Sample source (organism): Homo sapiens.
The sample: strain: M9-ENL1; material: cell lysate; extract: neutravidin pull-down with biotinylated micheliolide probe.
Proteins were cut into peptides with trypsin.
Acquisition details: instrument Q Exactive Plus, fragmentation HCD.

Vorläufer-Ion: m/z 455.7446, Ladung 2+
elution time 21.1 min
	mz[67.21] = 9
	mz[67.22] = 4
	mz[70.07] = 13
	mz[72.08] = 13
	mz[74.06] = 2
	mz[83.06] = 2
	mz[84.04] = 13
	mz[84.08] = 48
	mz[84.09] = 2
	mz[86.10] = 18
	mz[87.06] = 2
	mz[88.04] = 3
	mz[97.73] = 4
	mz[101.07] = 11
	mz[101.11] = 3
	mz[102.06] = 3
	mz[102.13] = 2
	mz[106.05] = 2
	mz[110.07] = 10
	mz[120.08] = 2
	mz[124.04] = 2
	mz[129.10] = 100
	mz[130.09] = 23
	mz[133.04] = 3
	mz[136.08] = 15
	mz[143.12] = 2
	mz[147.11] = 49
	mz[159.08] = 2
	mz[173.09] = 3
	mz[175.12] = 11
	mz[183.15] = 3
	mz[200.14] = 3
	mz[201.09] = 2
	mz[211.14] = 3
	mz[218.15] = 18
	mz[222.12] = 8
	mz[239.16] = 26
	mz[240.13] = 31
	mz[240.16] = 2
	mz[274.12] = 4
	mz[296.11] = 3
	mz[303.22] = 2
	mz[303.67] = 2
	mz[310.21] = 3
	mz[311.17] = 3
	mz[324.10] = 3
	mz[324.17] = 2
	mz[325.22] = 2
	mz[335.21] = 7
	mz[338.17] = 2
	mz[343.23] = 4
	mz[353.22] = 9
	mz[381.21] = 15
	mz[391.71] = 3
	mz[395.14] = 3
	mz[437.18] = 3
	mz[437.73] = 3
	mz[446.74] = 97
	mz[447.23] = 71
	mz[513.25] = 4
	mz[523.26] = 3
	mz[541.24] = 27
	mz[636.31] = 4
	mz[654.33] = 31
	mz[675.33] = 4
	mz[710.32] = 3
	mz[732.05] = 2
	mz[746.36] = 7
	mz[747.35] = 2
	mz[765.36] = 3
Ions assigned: 147.11 is y1, 218.15 is y2, 381.21 is y3, 541.24 is y4, 654.33 is y5, 391.71 is y6++, 129.10 is y1-H2O, 130.09 is y1-NH3, 200.14 is y2-H2O, 240.13 is b2-NH3, 353.22 is b3-NH3, 513.25 is b4-NH3, 675.33 is b5-H2O, 338.17 is b5-H2O++, 746.36 is b6-H2O, 747.35 is b6-NH3, 101.07 is a1, 446.74 is p-H2O++, 447.23 is p-NH3++, 274.12 is internal IC[+57.0215], 296.11 is internal C[+57.0215]Y-CO, 324.10 is internal C[+57.0215]Y, 395.14 is internal C[+57.0215]YA, 84.04 is imm Q-NH3, 84.08 is imm K-NH3, 86.10 is imm L/I, 101.11 is imm K, 133.04 is imm C(cam), 136.08 is imm Y
Best match: QKIC[+57.0215]YAK
How sure: 99%
Other possibilities: none found
Precursor mass error: +0.5 ppm | Explained intensity: 77% | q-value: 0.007 | Neutral mass: 909.475 Da | Stretches of unproven order: none